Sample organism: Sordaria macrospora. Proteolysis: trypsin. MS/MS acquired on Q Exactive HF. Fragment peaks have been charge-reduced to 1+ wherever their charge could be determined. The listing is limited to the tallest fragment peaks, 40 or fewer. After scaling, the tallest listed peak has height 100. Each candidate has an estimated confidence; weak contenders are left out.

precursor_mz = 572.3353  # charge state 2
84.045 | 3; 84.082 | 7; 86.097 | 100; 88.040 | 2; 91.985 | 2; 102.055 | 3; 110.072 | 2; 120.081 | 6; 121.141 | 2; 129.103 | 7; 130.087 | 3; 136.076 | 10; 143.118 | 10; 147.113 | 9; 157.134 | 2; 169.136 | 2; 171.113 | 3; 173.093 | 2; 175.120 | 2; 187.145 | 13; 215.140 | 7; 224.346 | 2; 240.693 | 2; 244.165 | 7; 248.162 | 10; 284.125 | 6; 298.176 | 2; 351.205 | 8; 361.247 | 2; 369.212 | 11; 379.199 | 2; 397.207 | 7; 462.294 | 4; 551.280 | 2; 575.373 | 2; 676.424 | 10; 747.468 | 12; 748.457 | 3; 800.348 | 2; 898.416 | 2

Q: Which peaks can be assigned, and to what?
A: a1 at 84.045; Imm-K-NH3 at 84.082; Imm-L/I at 86.097; y1-H2O at 129.103; y1-NH3 at 130.087; y1 at 147.113; AT internal at 173.093; TL-CO internal at 187.145; TL internal at 215.140; y2 at 248.162; b3 at 284.125; y3 at 361.247; a4 at 369.212; b4-H2O at 379.199; b4 at 397.207; y4 at 462.294; b6-H2O at 551.280; y5 at 575.373; y6 at 676.424; y7 at 747.468

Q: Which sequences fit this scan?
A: [Gln->pyro-Glu]-QATLATLTITK (confidence 99%)

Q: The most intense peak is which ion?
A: m/z 86.097 is Imm-L/I: the immonium ion of leucine or isoleucine.

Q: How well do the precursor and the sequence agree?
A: Theoretical m/z 572.3346; mass error +1.2 ppm.

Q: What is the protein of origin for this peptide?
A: N-acetyltransferase domain-containing protein (SMACR_01258, A0A8S8ZUM6), residues 401 to 411.